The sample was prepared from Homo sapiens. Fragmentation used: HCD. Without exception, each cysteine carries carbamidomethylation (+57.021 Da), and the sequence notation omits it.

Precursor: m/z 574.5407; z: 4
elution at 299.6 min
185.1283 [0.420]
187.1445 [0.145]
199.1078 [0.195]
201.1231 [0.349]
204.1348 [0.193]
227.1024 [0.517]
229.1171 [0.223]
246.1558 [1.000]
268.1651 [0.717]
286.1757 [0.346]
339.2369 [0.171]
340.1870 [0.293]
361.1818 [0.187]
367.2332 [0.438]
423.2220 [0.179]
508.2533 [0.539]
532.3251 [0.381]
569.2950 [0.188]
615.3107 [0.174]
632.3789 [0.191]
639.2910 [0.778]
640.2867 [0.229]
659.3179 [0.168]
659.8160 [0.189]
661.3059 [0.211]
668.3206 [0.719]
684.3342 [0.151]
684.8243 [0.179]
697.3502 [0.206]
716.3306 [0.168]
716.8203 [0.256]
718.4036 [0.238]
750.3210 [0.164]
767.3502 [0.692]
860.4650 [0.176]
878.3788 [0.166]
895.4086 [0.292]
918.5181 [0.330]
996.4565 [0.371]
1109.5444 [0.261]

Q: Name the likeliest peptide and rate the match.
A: QQYRALTVPELTQQMFDAR
Estimated confidence: 0.99
Competing matches: -

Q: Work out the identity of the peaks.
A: y2 at 246.1558 | y3 at 361.1818 | y4 at 508.2533 | y5 at 639.2910 | y6 at 767.3502 | y7 at 895.4086 | y8 at 996.4565 | y9 at 1109.5444 | y11(2+) at 668.3206 | y6-17 at 750.3210 | y7-17 at 878.3788 | y11-18(2+) at 659.3179 | AL internal at 185.1283 | PE-28 internal at 199.1078 | TV internal at 201.1231 | PE internal at 227.1024 | ALT-18 internal at 268.1651 | ALT internal at 286.1757 | PEL internal at 340.1870 | PELTQ internal at 569.2950 | PELTQQ internal at 697.3502 | y11-18(2+) M+1 at 659.8160